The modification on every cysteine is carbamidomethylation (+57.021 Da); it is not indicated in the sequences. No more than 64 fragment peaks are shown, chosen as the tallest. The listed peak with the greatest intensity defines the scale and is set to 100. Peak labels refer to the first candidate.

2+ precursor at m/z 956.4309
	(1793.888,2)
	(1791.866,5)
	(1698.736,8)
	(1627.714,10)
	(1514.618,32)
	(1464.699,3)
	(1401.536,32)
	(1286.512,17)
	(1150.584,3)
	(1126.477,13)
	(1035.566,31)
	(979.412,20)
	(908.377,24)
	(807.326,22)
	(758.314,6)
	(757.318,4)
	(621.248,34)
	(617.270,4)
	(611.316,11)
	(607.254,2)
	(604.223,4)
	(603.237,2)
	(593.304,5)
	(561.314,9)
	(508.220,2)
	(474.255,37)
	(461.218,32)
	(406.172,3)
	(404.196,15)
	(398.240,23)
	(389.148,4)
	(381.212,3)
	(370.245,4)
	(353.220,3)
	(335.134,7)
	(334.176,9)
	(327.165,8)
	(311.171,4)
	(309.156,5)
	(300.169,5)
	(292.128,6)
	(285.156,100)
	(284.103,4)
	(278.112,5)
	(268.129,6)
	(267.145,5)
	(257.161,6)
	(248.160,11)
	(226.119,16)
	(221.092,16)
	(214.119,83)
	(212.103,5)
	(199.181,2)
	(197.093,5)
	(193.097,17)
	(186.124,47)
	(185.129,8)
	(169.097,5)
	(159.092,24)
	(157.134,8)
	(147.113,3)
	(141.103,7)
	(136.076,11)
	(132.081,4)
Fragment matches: y1+ = 147.11, int. AI-CO = 157.13, imm W = 159.09, int. AI = 185.13, a2+ = 186.12, b2-NH3+ = 197.09, b2+ = 214.12, a3+ = 257.16, b3-H2O+ = 267.15, b3-NH3+ = 268.13, b3+ = 285.16, a4+ = 370.25, b4-NH3+ = 381.21, int. LDC = 389.15, b4+ = 398.24, y3+ = 404.20, y4+ = 461.22, y5-NH3+ = 604.22, y5+ = 621.25, y6+ = 807.33, y7+ = 908.38, y8+ = 979.41, y9+ = 1126.48, y10+ = 1286.51, y11+ = 1401.54, y12+ = 1514.62, y13+ = 1627.71, y14+ = 1698.74
Interpretation: NVAILDCFATWCGPCK
Posterior probability: 0.99
Next best: none found
Modified residues: only the fixed ones
Formula: C83H126N22O24S3
Monoisotopic mass: 1910.8477 Da
Backbone bonds with an ion: 13 of 15
Source protein: Thioredoxin domain-containing protein (BJF96_g6890, A0A2J8CVA9)
Residues: 33-48
Observed mass: 1910.847 Da
Stretches of unproven order: N1-V2, P14-C15

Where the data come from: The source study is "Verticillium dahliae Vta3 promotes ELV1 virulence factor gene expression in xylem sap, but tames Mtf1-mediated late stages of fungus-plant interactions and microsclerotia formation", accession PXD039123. The sample was obtained from Verticillium dahliae JR2. Sample details: strain: JR2; material: mycelium; medium: potato dextrose medium; time: 5 days growth; extract: GFP-Trap pull-down eluate. enzyme=trypsin. The experiment used Q Exactive HF as its mass spectrometer. The peak lists were processed by MaxQuant, which moves fragments of known charge to their 1+ m/z.